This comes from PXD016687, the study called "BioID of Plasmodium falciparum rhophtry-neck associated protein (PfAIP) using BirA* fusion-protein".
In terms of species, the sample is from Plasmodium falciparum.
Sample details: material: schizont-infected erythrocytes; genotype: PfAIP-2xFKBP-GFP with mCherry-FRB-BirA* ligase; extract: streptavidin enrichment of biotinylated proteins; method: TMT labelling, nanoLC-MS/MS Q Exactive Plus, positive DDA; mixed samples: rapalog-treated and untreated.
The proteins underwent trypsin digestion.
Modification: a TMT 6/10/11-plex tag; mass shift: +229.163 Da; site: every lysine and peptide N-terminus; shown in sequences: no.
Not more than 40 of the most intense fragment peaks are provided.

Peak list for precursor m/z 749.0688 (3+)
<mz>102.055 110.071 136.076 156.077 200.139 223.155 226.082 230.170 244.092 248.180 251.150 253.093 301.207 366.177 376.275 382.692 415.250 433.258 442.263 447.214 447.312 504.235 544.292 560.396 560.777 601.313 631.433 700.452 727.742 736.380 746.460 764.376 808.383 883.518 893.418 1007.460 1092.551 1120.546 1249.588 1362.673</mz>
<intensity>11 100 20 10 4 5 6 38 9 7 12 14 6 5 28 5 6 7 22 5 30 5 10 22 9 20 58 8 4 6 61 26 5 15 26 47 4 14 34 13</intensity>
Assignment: ANEGYENIELHN[Deamidated]ALAK, firm
Molecular formula: C93[13C]8H159N23[15N]2O32
Calculated mass: 2244.1792 Da
Share of listed intensity explained: 90%
Backbone bonds with an ion: 15 of 15
Taxon: Plasmodium falciparum
Observed mass: 2244.185 Da
Order not shown by the fragments: none
Assignments: 102.055 is imm(E), 110.071 is imm(H), 136.076 is imm(Y), 223.155 is int LH-CO, 226.082 is int NE-H2O, 230.170 is whole tag, 244.092 is int NE, 251.150 is int LH, 253.093 is int HN[Deamidated], 301.207 is b1+, 366.177 is int LHN[Deamidated], 376.275 is y1+, 415.250 is b2+, 442.263 is y6++, 447.312 is y2+, 544.292 is b3+, 560.396 is y3+, 601.313 is b4+, 631.433 is y4+, 736.380 is a5+, 746.460 is y5+, 764.376 is b5+, 883.518 is y6+, 893.418 is b6+, 1007.460 is b7+, 1092.551 is a8+, 1120.546 is b8+, 1249.588 is b9+, 1362.673 is b10+